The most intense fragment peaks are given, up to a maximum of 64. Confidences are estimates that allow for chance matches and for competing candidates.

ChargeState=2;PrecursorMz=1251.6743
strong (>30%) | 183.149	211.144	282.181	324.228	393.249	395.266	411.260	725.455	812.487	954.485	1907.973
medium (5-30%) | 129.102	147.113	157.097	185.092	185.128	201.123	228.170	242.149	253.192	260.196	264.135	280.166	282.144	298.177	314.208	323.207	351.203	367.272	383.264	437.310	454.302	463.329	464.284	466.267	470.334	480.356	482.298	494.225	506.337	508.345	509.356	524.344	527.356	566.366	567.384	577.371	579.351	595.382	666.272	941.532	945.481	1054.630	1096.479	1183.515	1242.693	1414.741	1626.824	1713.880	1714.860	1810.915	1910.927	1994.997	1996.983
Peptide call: LAPLLSPPSPDGDSTLESPTGPLLK
Probability correct: 99%
Formula: C112H184N26O38; Mass error: +3.0 ppm; Share of listed intensity explained: 79%; Bond coverage: 16 of 24; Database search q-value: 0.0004; Precursor neutral mass: 2501.334 Da; Stretches of unproven order: L1-A2, P8-S9, P10-D11, G12-D13, S14-L16, P19-T20, P22-L23
Labelled peaks: {"y1-H2O": 129.102, "y1": 147.113, "SP-CO internal": 157.097, "PL-CO internal": 183.149, "SP internal": 185.092, "b2": 185.128, "LS internal": 201.123, "PL internal": 211.144, "y2": 260.196, "SPP-H2O internal": 264.135, "LSP-H2O internal": 280.166, "SPP internal": 282.144, "b3": 282.181, "LSP internal": 298.177, "LLS internal": 314.208, "PLL internal": 324.228, "a4": 367.272, "b4": 395.266, "PLLS internal": 411.260, "PTGPL internal": 466.267, "y4": 470.334, "a5": 480.356, "PPSPD internal": 494.225, "b5": 508.345, "y5": 527.356, "a6": 567.384, "b6-H2O": 577.371, "PTGPLL internal": 579.351, "b6": 595.382, "y7": 725.455, "y8": 812.487, "y9": 941.532, "y19-H2O^2": 945.481, "y19^2": 954.485, "y12": 1242.693, "y14": 1414.741, "y16": 1626.824, "y18": 1810.915, "y19": 1907.973, "y20": 1994.997}

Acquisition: The biological source of the sample is Mus musculus. Conditions of this sample: strain: E14 embryonic stem cells; material: cells; treatment: control: 3HA tag only (empty pCAG-3HA); extract: anti-HA immunoprecipitation. Peptides were produced with trypsin as the protease. Spectra were recorded on Q Exactive using HCD fragmentation.